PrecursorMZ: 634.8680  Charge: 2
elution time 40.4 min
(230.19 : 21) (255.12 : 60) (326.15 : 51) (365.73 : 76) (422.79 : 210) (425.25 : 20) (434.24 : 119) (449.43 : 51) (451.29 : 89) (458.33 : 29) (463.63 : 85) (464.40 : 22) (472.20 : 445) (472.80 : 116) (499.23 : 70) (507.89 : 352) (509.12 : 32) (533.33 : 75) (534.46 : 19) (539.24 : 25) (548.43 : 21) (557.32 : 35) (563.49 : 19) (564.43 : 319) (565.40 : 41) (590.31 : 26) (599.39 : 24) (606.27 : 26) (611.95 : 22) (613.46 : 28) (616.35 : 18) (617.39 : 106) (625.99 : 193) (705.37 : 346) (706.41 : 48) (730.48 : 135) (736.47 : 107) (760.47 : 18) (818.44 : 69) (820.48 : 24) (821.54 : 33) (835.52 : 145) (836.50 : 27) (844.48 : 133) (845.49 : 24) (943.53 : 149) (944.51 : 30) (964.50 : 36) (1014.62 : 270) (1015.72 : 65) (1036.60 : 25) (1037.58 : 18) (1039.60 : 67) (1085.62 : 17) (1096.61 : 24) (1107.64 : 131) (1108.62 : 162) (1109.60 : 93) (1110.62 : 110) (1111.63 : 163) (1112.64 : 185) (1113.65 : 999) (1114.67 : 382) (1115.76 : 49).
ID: (+304.21)-GSPAINVAVH
Posterior probability: 99%
Other candidates: none found
Molecular formula: C50[13C]7H94N14[15N]2O16 | Bonds covered: 7 of 9 | Source protein: Transthyretin (TTR, P02766) | Taxon: Homo sapiens | Neutral mass: 1267.721 Da
Peak annotations:
  255.12 y2
  326.15 y3
  425.25 y4
  539.24 y5
  820.48 y8
  449.43 b2
  617.39 b4
  730.48 b5
  844.48 b6
  943.53 b7
  1014.62 b8
  1113.65 b9
  599.39 b4-H2O
  1096.61 b9-NH3
  625.99 parent-H2O^2
  845.49 b6 iso1
  944.51 b7 iso1
  1015.72 b8 iso1
  1114.67 b9 iso1

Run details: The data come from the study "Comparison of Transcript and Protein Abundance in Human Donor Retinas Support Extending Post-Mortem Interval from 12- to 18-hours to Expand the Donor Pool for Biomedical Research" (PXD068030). The sample derives from Homo sapiens. The protein sample was treated with trypsin for digestion. Instrument = Orbitrap Eclipse; fragmentation = CID. Fragments were measured at unit resolution, so match them within 0.5 m/z.